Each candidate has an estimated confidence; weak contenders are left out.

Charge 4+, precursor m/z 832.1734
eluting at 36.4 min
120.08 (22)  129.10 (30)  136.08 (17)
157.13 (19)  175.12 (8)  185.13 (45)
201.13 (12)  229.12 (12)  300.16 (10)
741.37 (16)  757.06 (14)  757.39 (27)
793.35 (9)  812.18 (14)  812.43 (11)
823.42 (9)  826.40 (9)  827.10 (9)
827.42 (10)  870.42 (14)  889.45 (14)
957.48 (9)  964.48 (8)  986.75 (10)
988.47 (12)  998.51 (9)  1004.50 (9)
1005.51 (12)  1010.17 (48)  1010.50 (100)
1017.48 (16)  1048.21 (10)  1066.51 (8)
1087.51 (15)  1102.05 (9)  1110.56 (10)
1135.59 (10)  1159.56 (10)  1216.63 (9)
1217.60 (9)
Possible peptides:
* IAIPSNGELLDAHFGRAQAFTVFEVD(-h2o)GNQAR: very weak, 35%
* something else: moderate, 65%
Ion assignments:
120.08 (22)(F immonium)  129.10 (30)(n/a)  136.08 (17)(n/a)
157.13 (19)(a(2))  175.12 (8)(y(1))  185.13 (45)(b(2))
201.13 (12)(n/a)  229.12 (12)(n/a)  300.16 (10)(GEL internal)
741.37 (16)(y(7))  757.06 (14)(n/a)  757.39 (27)(n/a)
793.35 (9)(n/a)  812.18 (14)(n/a)  812.43 (11)(n/a)
823.42 (9)(n/a)  826.40 (9)(n/a)  827.10 (9)(n/a)
827.42 (10)(n/a)  870.42 (14)(y(8))  889.45 (14)(n/a)
957.48 (9)(n/a)  964.48 (8)(n/a)  986.75 (10)(n/a)
988.47 (12)(n/a)  998.51 (9)(n/a)  1004.50 (9)(n/a)
1005.51 (12)(n/a)  1010.17 (48)(y(28)+++)  1010.50 (100)(y(28)+++ M+1)
1017.48 (16)(y(9))  1048.21 (10)(n/a)  1066.51 (8)(n/a)
1087.51 (15)(n/a)  1102.05 (9)(y(20)++)  1110.56 (10)(n/a)
1135.59 (10)(n/a)  1159.56 (10)(y(21)++)  1216.63 (9)(n/a)
1217.60 (9)(y(11))

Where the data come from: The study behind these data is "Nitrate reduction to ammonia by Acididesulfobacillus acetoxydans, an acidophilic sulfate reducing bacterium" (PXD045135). Derived from Acididesulfobacillus acetoxydans. Conditions of this sample: strain: DSM 29876; material: cells; medium: anoxic basal medium with glycerol and yeast extract; time: mid-exponential phase; treatment: sulfate as electron acceptor (20 mM sulfate). Proteolysis: trypsin. The measurements used Orbitrap Exploris 480 as the mass spectrometer and HCD for fragmentation.